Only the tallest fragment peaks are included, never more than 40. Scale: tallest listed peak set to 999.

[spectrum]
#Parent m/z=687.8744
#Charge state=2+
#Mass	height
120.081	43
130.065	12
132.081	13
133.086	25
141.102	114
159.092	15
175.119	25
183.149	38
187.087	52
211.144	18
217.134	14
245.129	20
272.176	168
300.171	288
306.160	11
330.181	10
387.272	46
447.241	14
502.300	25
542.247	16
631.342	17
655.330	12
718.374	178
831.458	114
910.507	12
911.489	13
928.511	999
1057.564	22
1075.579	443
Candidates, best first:
#1 LWFPISEDIVR, 99%
Modifications: none; Elemental formula: C66H99N15O17; Precursor error: -0.1 ppm; Bond coverage: 8 of 10; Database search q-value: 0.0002; Protein match: 1-phosphatidylinositol 4,5-bisphosphate phosphodiesterase gamma (LOC113505041, A0A7E5WSW5); Residues: 743-753; Order taken from the database: L1-W2, I9-V10
Explained peaks: y8 = 928.511 | y9 = 1075.579 | b2 = 300.171 | y6 = 718.374 | a2 = 272.176 | y7 = 831.458 | y3 = 387.272 | F immonium = 120.081 | PI-CO internal = 183.149 | y4 = 502.300 | y1 = 175.119 | y9-H2O = 1057.564 | FP internal = 245.129 | PI internal = 211.144 | y5 = 631.342 | PISED internal = 542.247 | W immonium = 159.092 | b3 = 447.241 | FP-CO internal = 217.134 | y8-NH3 = 911.489 | PISEDI internal = 655.330 | y8-H2O = 910.507

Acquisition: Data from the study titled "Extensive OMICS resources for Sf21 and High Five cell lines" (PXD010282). Species listed for the study: Spodoptera frugiperda and Trichoplusia ni. The sample: strain: High Five; material: cells; extract: tryptic peptides, high pH reversed-phase prefractionated; method: MaxQuant Andromeda peak list, HCD FTMS. Digestion was done with trypsin. Multiply charged fragments may be listed at their singly charged m/z, since the data were charge-deconvoluted.